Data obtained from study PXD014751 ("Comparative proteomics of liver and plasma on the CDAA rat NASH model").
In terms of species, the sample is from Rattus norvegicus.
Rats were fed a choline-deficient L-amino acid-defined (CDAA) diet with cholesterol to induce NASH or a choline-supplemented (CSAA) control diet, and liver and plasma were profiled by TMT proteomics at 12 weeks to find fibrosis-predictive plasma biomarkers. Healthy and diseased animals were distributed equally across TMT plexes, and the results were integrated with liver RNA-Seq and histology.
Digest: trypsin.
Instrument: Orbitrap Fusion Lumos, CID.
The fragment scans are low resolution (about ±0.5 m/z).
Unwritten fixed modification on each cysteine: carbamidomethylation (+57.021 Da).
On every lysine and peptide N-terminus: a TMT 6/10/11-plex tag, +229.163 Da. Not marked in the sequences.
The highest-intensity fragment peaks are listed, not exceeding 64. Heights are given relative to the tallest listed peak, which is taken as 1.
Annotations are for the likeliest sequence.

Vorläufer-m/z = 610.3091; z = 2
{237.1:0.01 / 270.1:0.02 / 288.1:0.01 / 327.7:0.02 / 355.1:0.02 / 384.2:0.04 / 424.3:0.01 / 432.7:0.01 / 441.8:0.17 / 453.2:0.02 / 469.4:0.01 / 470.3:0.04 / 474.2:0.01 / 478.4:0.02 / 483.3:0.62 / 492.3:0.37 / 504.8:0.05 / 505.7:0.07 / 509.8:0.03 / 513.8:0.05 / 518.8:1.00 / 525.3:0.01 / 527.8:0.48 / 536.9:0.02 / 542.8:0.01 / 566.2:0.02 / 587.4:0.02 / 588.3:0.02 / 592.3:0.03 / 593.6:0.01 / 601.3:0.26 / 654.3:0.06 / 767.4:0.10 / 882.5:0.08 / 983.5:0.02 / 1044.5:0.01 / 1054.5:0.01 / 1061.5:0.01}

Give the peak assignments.
237.1 is y2 +AF, 654.3 is b4, 327.7 is b4++, 767.4 is b5 +I, 384.2 is b5++, 882.5 is b6 +D, 441.8 is b6++, 983.5 is b7 +T, 492.3 is b7++, 1054.5 is b8 +A, 527.8 is b8++, 483.3 is b7-H2O++, 518.8 is b8-H2O++, 601.3 is precursor-H2O++

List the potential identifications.
- GHTEIDTAF [99%]

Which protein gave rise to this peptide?
Aldo-keto reductase family 7 member A3 (Akr7a3, P38918), residues 35 to 43.

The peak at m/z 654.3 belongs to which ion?
Ion b4 is the peak at m/z 654.3: the first 4 residues (GHTE), charge 1+.

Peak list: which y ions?
y2.

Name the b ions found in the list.
b4, b5, b6, b7 and b8.